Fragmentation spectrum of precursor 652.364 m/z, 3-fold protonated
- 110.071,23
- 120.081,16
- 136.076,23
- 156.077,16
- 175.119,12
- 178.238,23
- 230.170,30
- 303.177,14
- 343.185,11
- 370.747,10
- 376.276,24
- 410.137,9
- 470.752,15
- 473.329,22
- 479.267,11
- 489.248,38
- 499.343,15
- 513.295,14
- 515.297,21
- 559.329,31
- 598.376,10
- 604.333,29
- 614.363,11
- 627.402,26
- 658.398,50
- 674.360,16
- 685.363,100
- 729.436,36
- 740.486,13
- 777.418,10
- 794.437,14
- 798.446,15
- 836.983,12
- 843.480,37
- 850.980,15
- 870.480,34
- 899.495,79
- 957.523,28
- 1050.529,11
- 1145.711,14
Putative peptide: [+229.1629]-SELVANNVTLPVGEQR (almost certain, 99%)
Mods: a TMT 6/10/11-plex tag on the N-terminus; Formula: C81[13C]4H144N23[15N]O28; Cleavages seen: 10 of 15; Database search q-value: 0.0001; Source protein: Thymopoietin (TMPO, A0ABI7Z603); Position in protein: 18-33; Order not shown by the fragments: S1-L3, P11-E14
Matched peaks:
- 110.071,23 = ?
- 120.081,16 = ?
- 136.076,23 = ?
- 156.077,16 = ?
- 175.119,12 = y1
- 178.238,23 = ?
- 230.170,30 = cleaved tag
- 303.177,14 = y2
- 343.185,11 = y6^2+
- 370.747,10 = ?
- 376.276,24 = ?
- 410.137,9 = ?
- 470.752,15 = ?
- 473.329,22 = ?
- 479.267,11 = ?
- 489.248,38 = ?
- 499.343,15 = ?
- 513.295,14 = ?
- 515.297,21 = ?
- 559.329,31 = b3
- 598.376,10 = ?
- 604.333,29 = ?
- 614.363,11 = ?
- 627.402,26 = ?
- 658.398,50 = b4
- 674.360,16 = ?
- 685.363,100 = y6
- 729.436,36 = b5
- 740.486,13 = ?
- 777.418,10 = ?
- 794.437,14 = ?
- 798.446,15 = y7
- 836.983,12 = ?
- 843.480,37 = b6
- 850.980,15 = ?
- 870.480,34 = ?
- 899.495,79 = y8
- 957.523,28 = b7
- 1050.529,11 = ?
- 1145.711,14 = ?

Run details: organism=Felis catus. The sample: material: kidney medulla. enzyme=trypsin. Spectra from Orbitrap Fusion Lumos.